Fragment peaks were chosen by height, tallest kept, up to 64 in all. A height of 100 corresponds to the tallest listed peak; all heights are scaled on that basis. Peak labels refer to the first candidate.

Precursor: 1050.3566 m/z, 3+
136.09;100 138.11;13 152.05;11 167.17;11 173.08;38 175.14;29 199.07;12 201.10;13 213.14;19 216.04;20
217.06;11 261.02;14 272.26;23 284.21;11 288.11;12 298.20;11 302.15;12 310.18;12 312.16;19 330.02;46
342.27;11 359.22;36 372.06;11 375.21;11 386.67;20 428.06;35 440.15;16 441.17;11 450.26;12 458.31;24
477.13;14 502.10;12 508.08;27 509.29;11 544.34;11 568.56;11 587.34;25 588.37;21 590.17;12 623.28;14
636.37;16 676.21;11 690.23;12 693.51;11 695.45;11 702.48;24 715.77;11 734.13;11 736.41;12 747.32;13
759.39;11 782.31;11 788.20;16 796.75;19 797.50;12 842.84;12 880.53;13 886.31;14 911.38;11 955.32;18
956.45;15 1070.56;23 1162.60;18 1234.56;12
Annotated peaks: nothing assigned
Leading candidate: none found
Observed mass: 3148.048 Da

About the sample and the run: The sample derives from Mus musculus. Acquisition instrument: Orbitrap Fusion Lumos. Fragments were measured at unit resolution, so match them within 0.5 m/z.